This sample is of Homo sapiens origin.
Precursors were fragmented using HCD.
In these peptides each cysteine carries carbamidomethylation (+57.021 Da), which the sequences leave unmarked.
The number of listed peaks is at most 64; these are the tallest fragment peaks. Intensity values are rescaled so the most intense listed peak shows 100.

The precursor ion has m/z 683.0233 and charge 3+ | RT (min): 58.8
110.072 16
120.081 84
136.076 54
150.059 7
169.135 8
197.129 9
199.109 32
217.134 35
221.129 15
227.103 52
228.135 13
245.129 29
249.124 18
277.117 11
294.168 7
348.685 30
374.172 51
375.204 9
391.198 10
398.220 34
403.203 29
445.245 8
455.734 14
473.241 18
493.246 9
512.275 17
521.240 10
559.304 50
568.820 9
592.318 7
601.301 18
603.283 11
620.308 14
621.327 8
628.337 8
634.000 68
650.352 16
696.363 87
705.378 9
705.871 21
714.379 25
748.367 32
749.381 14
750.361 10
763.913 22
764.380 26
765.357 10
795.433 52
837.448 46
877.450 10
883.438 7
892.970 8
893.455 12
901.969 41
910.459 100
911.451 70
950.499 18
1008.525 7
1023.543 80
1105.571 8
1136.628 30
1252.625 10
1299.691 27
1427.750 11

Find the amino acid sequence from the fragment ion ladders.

The 3+ precursor at m/z 683.0233 corresponds to a neutral mass of 2046.048 Da.

y series, reading in from the C-terminus, initial value water plus a proton (19.018):
y1 150.059: +131.041 = M
y 403.203: +253.144 = a gap consistent with P + R
y 559.304: +156.101 = R
y 696.363: +137.059 = H
y 795.433: +99.070 = V
y 910.459: +115.026 = D
y 1023.543: +113.084 = L/I
y 1136.628: +113.085 = L/I
y 1299.691: +163.063 = Y
y 1427.750: +128.059 = Q
Taking the last y ion from MH+ leaves 619.31 = a gap of unknown composition

Reading the b ions from the N-terminus, with a proton (1.007) as the start:
b2 245.129: +244.122 = a gap consistent with F + P, or L/I + M
b3 374.172: +129.043 = E
b4 521.240: +147.068 = F
b5 620.308: +99.068 = V
b6 748.367: +128.059 = Q
b 1252.625: +504.258 = a gap of unknown composition

Together the steps give [gap 244.122]EFVQYLLDVHR[gap 253.144]M, with each open stretch written as its mass. Read L as L or I.

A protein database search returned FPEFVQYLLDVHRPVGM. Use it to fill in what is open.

FP weighs 244.121, for the gap of 244.122.
PVG weighs 253.143, for the gap of 253.144.
Peptide mass: 2046.040 Da (calculated).

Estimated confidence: 99%
Identified fragments: 110.072 imm. H, 120.081 imm. F, 136.076 imm. Y, 150.059 y1, 169.135 internal PV-CO, 197.129 internal PV, 199.109 internal PE-CO, 217.134 a2, 227.103 internal PE, 228.135 internal VQ, 245.129 b2, 249.124 internal EF-CO, 277.117 internal EF, 294.168 internal HR, 348.685 y6²⁺, 374.172 b3, 375.204 internal FVQ, 391.198 internal VQY, 398.220 y7²⁺, 403.203 y4, 455.734 y8²⁺, 473.241 internal PEFV, 493.246 a4, 512.275 y9²⁺, 521.240 b4, 559.304 y5, 568.820 y10²⁺, 592.318 a5, 601.301 internal PEFVQ, 620.308 b5, 634.000 y16³⁺, 650.352 y11²⁺, 696.363 y6, 705.378 y12-H2O²⁺, 705.871 y12-NH3²⁺, 714.379 y12²⁺, 748.367 b6, 763.913 y13²⁺, 795.433 y7, 837.448 y14²⁺, 892.970 y15-H2O²⁺, 893.455 y15-NH3²⁺, 901.969 y15²⁺, 910.459 y8, 950.499 y16²⁺, 1023.543 y9, 1136.628 y10, 1252.625 b10, 1299.691 y11, 1427.750 y12